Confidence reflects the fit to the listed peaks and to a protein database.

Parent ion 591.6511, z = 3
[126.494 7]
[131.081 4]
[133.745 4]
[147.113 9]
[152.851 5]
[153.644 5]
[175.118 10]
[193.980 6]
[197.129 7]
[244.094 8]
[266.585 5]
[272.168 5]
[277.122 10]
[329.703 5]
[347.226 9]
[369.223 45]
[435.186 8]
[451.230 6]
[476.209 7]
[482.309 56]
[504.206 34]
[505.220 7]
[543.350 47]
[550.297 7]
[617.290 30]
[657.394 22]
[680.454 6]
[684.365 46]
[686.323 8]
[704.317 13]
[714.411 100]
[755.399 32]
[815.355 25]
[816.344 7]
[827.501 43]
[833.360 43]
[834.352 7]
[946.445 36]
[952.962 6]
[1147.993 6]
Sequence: DPSGFLSEIIGNPVTVK, 98%
Modified residues: none
Molecular formula: C80H129N19O26
Error: -2.3 ppm
Matched intensity: 58%
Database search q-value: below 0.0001
From protein: U6 snRNA-associated Sm-like protein LSm6 (SMACR_04229, A0A8S8ZS89)
Ion assignments: y1 = 147.113, int PV = 197.129, y3 = 347.226, a5 = 476.209, b5 = 504.206, y5 = 543.350, b6 = 617.290, y6 = 657.394, b7-H2O = 686.323, b7 = 704.317, y7 = 714.411, b8-H2O = 815.355, y8 = 827.501, b8 = 833.360, b9 = 946.445

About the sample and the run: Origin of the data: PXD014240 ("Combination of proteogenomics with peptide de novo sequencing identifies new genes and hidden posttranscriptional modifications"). Species sampled: Sordaria macrospora. Sample details: strain: R19027 (wild type); genotype: wild type; genome: PRJNA391581; material: mycelium; time: 7 days; medium: BMM liquid medium; method: trypsin digestion, pH 8. Protein cleavage by trypsin.